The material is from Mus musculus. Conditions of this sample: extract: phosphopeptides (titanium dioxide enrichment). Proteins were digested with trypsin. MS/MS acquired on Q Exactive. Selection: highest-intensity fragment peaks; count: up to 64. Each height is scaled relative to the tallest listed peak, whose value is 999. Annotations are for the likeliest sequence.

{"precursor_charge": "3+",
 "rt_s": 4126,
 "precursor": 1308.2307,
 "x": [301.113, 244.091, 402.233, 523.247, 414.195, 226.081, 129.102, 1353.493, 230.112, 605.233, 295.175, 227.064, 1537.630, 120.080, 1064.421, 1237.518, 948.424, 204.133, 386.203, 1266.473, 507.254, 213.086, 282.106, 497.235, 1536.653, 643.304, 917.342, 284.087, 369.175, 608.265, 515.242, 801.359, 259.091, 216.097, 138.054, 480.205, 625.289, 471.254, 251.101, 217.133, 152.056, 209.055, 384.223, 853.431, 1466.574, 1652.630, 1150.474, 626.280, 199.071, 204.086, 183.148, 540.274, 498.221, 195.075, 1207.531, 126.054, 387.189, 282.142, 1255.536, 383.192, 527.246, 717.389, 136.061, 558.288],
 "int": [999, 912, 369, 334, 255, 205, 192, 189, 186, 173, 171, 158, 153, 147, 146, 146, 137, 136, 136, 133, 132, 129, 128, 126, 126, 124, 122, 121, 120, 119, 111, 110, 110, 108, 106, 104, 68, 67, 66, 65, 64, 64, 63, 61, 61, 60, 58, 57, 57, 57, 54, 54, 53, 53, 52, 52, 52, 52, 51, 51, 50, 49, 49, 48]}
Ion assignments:
| m/z | ion |
|---|---|
| 204.133 | y2 +GK |
| 402.233 | y4 +PT |
| 917.342 | y8 |
| 1064.421 | y9 +F |
| 1266.473 | y11 +SD |
| 1353.493 | y12 +S |
| 1466.574 | y13 +L |
| 1537.630 | y14 +A |
| 1652.630 | y15 +D |
| 244.091 | b2 +NE |
| 301.113 | b3 +G |
| 414.195 | b4 +I |
| 515.242 | b5 +T |
| 643.304 | b6 +Q |
| 853.431 | b8 +PL |
| 129.102 | y1-H2O |
| 384.223 | y4-H2O |
| 471.254 | y5-H3PO4 |
| 558.288 | y6-H3PO4 |
| 1255.536 | y12-H3PO4 |
| 226.081 | b2-H2O |
| 227.064 | b2-NH3 |
| 284.087 | b3-NH3 |
| 497.235 | b5-H2O |
| 498.221 | b5-NH3 |
| 625.289 | b6-H2O |
| 626.280 | b6-NH3 |
| 216.097 | a2 |
| 386.203 | a4 |
| 213.086 | int PD |
| 230.112 | int TQ |
| 605.233 | int PDS(ph)PK |
| 120.080 | immonium F |
Matches:
  NEGITQPLPDS(ph)PKPMGTDQAIDALSSDFTC(cam)SS(ph)PTGK: 0.80
  NEGITQPLPDSPKPMGT(ph)DQAIDALSSDFTC(cam)SS(ph)PTGK: 0.05
  none of these: 0.15
Too few site-determining ions to place the modification firmly.
Protein: Calpastatin (Cast, P51125)
Location: 293-328
Species: Mus musculus
Observed mass: 3921.670 Da